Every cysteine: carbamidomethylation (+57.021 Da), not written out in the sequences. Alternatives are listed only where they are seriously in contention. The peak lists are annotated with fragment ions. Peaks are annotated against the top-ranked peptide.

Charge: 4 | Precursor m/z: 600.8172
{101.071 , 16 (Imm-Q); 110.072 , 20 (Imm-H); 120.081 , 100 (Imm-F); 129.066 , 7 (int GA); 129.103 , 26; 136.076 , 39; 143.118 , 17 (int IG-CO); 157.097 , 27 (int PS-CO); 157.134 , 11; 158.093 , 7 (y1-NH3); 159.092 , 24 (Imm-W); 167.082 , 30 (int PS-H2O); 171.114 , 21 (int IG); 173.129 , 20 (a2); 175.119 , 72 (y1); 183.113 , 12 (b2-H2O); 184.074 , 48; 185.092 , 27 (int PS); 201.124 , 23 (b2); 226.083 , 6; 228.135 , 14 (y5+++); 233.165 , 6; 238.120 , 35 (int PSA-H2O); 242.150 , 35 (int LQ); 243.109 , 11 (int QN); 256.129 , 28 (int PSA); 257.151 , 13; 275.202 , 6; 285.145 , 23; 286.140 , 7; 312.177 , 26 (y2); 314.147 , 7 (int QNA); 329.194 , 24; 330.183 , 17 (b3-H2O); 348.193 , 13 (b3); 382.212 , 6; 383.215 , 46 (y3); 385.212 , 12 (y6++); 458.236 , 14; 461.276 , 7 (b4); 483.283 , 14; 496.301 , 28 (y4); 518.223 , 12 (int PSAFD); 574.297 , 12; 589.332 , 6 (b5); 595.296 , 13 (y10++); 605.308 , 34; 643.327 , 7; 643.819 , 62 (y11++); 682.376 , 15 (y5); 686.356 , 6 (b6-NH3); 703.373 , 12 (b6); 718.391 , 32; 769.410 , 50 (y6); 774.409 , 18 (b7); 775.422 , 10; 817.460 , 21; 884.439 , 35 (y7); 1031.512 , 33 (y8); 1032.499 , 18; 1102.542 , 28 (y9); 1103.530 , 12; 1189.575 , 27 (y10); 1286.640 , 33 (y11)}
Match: LSFLQNAIGAVPSAFDSWLAHR
Chance of being right: 0.99
PTMs: none; Elemental formula: C111H166N30O30; Monoisotopic mass: 2399.2386 Da; Bonds covered: 17 of 21; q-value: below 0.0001; Species: Neurospora crassa; Residues whose order the peaks leave open: L1-S2, I8-V11

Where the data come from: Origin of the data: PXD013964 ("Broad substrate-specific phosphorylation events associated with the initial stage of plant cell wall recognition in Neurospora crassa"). Organism(s): Neurospora crassa. Sample details: strain: FGSC 2489; genotype: wild type; medium: Vogel's salts, pre-grown on 2% sucrose; treatment: D-galacturonic acid + L-rhamnose; dose: 1 mM each; time: 2 minute. The proteins underwent trypsin digestion. Mass spectrometer: Q Exactive.